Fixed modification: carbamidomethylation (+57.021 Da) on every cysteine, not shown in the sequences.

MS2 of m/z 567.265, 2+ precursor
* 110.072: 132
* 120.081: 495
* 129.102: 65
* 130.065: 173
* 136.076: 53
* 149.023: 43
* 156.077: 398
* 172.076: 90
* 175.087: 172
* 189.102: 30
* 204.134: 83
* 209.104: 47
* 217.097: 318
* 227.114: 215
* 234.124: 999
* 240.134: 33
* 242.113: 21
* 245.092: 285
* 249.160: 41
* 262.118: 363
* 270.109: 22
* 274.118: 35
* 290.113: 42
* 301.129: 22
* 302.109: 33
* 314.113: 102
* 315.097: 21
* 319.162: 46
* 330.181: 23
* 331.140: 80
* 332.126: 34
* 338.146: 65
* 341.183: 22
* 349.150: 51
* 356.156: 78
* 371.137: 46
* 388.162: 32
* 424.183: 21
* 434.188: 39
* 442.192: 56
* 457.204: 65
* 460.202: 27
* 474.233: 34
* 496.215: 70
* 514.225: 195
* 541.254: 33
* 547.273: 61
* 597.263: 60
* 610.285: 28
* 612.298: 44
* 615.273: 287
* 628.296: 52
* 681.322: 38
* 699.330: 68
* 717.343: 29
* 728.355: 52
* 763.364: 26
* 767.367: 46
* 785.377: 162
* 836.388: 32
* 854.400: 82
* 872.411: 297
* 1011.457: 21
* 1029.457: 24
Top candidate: NFSGLTGTEAH, 99%
Modified residues: none
Share of listed intensity explained: 68%
Protein match: Suppressor of cytokine signaling 6 (SOCS6, O14544)
Position in protein: 325-335
Organism: Homo sapiens
Measured neutral mass: 1132.515 Da
Marked peaks:
y1	156.077
y2	227.114
y3	356.156
y4	457.204
y5	514.225
y6	615.273
y7	728.355
y8	785.377
y9	872.411
b2	262.118
b3	349.150
y2-H2O	209.104
y3-H2O	338.146
y5-H2O	496.215
y6-H2O	597.263
y8-H2O	767.367
y9-H2O	854.400
b2-NH3	245.092
b3-H2O	331.140
b3-NH3	332.126
b4-H2O	388.162
a2	234.124
immonium H	110.072
immonium F	120.081

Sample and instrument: Sample origin: Homo sapiens. The spectra were recorded with HCD fragmentation.